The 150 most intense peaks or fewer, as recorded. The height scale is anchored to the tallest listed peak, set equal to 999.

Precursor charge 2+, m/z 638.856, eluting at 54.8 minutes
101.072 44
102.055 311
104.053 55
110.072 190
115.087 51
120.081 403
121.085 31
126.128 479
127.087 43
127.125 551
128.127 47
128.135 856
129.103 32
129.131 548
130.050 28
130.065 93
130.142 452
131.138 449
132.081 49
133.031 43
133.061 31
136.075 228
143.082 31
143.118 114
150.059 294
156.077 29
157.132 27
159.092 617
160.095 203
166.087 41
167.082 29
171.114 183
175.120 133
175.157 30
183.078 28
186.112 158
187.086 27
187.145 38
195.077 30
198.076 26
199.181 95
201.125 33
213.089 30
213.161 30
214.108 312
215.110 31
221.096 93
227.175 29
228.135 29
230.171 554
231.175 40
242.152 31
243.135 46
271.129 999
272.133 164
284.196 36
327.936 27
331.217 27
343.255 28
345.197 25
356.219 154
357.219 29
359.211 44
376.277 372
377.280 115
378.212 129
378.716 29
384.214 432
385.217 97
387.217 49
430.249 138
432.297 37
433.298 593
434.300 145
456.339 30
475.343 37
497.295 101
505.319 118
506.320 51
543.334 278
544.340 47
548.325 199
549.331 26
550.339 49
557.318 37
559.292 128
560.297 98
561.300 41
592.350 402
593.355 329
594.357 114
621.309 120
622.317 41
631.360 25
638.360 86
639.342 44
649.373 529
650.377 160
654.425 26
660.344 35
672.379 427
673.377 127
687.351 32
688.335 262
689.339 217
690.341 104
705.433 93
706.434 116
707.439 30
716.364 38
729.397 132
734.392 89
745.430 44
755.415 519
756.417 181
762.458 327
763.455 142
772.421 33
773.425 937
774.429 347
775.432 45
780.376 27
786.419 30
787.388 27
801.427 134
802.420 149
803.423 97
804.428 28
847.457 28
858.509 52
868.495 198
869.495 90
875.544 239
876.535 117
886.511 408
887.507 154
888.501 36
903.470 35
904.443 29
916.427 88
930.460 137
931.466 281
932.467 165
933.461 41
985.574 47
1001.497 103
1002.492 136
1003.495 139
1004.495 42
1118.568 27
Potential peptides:
- (tmt)-EAIETIVAAM	secure, 99%
Modified residues: a TMT 6/10/11-plex tag on the N-terminus; Elemental formula: C53[13C]4H98N11[15N]O18S; Calculated mass: 1275.6947 Da; Explained intensity: 40%; Cleavages seen: 9 of 9; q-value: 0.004; Source protein: Guanine nucleotide-binding protein G(s) subunit alpha isoforms short (GNAS, P63092); Location: 101-110; Protein's organism: Homo sapiens; Neutral mass: 1275.697 Da
Peak annotations: 102.055 -> immonium E, 104.053 -> immonium M, 126.128 -> reporter, 127.125 -> reporter, 128.127 -> reporter, 128.135 -> reporter, 129.131 -> reporter, 130.142 -> reporter, 131.138 -> reporter, 150.059 -> y1, 221.096 -> y2, 230.171 -> intact tag, 231.175 -> intact tag iso1, 242.152 -> internal-VAA, 284.196 -> internal-IVA, 331.217 -> a1, 359.211 -> b1, 430.249 -> b2, 543.334 -> b3, 544.340 -> b3 iso1, 672.379 -> b4, 673.377 -> b4 iso1, 716.364 -> y7-18, 745.430 -> a5, 755.415 -> b5-18, 756.417 -> b5-18 iso1, 773.425 -> b5, 774.429 -> b5 iso1, 775.432 -> b5 iso2, 847.457 -> y8, 858.509 -> a6, 868.495 -> b6-18, 869.495 -> b6-18 iso1, 886.511 -> b6, 887.507 -> b6 iso1, 985.574 -> b7

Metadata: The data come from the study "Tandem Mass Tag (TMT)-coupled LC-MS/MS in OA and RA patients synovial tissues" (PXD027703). The analysed material came from Homo sapiens. The sample: run type: fraction series; material: synovial tissue; mixed groups: rheumatoid arthritis pools and osteoarthritis pools; extract: high pH reversed-phase peptide fraction. Proteins were proteolysed with trypsin. For these measurements the instrument was Q Exactive and fragmentation was done by HCD.